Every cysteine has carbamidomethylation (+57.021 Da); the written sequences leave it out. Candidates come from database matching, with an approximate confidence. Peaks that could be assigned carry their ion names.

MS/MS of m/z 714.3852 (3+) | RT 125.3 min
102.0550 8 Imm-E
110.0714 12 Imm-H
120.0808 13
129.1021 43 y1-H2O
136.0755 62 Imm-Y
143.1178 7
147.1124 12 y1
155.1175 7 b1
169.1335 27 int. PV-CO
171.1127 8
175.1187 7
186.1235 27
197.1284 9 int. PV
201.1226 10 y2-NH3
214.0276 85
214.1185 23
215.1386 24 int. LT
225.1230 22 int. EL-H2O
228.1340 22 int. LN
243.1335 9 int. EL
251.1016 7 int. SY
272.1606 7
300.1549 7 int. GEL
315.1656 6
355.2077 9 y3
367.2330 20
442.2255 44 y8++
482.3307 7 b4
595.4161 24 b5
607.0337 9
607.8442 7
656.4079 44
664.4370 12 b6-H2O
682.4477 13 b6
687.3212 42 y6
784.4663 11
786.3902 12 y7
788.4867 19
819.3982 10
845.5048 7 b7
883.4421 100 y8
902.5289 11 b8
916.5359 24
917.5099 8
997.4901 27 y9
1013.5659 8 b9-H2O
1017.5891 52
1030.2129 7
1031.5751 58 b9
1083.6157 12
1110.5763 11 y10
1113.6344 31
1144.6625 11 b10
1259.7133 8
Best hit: [Delta:H(2)C(2)]-KLTIISYGELNPVCTAHAK
Estimated confidence: low, 60%
Observed mass: 2140.134 Da

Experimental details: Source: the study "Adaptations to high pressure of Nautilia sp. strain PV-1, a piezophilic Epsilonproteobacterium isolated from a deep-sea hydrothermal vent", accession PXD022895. The biological source of the sample is Nautilia sp. PV-1. Experimental condition: strain: PV-1; material: cells; genome: NZ_CP026530. Digestion: trypsin. For these measurements the instrument was Q Exactive HF.